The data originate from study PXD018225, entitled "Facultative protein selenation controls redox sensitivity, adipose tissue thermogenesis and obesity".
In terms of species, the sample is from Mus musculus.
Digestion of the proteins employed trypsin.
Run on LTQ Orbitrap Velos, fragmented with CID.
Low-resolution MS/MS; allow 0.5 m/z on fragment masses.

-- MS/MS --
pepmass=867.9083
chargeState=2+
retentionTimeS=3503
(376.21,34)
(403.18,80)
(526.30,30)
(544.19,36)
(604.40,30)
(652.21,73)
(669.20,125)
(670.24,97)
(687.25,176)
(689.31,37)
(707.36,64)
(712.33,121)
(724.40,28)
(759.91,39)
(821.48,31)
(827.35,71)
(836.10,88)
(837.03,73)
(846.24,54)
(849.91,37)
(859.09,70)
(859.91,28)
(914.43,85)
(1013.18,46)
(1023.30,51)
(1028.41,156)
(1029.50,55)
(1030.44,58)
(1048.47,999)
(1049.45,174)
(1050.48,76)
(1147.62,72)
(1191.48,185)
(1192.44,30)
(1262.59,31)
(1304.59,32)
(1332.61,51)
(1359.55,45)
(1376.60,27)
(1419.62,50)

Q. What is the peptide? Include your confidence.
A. {"SEVDLYNSDPLVC[Nethylmaleimide]R": "99%"}

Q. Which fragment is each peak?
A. 403.18 (y2+); 712.33 (y5+); 827.35 (y6+); 914.43 (y7+); 1028.41 (y8+); 1191.48 (y9+); 1419.62 (y11+); 759.91 (y12++); 544.19 (b5+); 707.36 (b6+); 1023.30 (b9+); 1332.61 (b12+); 526.30 (b5-H2O+); 689.31 (b6-H2O+); 859.09 (prec-H2O++); 1029.50 (y8+ isotope); 1192.44 (y9+ isotope)

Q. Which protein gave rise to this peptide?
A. Monoglyceride lipase (Mgll, O35678), residues 189 to 202.

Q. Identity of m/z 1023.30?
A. That peak, m/z 1023.30, is b9+: the first 9 residues (SEVDLYNSD), charge 1+.

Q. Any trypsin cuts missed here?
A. Zero missed sites.

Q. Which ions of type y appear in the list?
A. y2, y5, y6, y7, y8, y9, y11 and y12.